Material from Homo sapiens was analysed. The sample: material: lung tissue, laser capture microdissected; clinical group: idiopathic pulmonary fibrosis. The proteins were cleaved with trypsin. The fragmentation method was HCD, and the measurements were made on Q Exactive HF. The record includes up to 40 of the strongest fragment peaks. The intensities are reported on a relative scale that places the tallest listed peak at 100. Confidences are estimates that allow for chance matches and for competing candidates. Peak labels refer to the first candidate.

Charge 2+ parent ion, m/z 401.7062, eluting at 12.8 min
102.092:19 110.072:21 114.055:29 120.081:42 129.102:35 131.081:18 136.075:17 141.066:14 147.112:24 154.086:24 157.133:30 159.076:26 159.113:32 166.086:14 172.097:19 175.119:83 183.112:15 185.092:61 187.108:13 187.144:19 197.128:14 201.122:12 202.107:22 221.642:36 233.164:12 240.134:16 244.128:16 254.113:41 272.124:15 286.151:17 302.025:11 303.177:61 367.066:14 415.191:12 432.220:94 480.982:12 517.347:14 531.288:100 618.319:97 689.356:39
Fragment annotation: y4+ (531.288) | y5+ (618.319) | y3+ (432.220) | y1+ (175.119) | b2+ (185.092) | y2+ (303.177) | b3-H2O+ (254.113) | y6+ (689.356) | int SV-CO (159.113) | b1+ (114.055) | int AS (159.076) | int AS-CO (131.081) | y2-NH3+ (286.151) | a3+ (244.128) | b3+ (272.124) | int AS-H2O (141.066) | int SV (187.108) | y3-NH3+ (415.191)
Top hit: (+42.01)-AASVEQR
Confidence: 99%
Calculated mass: 801.3981 Da
Precursor mass error: -0.3 ppm
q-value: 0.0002
Organism: Homo sapiens
Order not shown by the fragments: none